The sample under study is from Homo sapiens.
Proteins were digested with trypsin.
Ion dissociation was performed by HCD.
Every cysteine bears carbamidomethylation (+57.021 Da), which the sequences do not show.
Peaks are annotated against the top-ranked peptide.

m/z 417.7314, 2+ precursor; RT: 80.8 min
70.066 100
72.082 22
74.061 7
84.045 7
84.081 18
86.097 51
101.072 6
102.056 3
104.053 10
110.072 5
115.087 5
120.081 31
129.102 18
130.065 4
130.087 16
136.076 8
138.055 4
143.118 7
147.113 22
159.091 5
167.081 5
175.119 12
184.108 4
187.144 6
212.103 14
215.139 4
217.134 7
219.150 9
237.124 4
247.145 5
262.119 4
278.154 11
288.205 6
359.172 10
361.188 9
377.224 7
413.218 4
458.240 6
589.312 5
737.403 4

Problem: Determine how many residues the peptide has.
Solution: A total of 7 residues.

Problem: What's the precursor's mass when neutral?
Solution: 833.448 Da. Working: subtract the proton mass 1.00728 from the m/z, then multiply by 2.

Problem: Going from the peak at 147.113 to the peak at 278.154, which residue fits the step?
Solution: The peaks are 131.041 apart, matching methionine (M) with residue mass 131.040.

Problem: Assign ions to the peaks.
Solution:
* 147.113 = y1
* 278.154 = y2
* 377.224 = y3
* 737.403 = y6
* 212.103 = b2
* 359.172 = b3
* 458.240 = b4
* 129.102 = y1-H2O
* 130.087 = y1-NH3
* 184.108 = a2
* 219.150 = int(FV-CO)
* 247.145 = int(FV)
* 262.119 = int(NF)
* 361.188 = int(NFV)
* 70.066 = immonium P
* 72.082 = immonium V
* 84.081 = immonium K-NH3
* 104.053 = immonium M
* 120.081 = immonium F

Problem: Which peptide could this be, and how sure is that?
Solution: PNFVVMK
ID confidence: firm, 99%
Also possible: n/a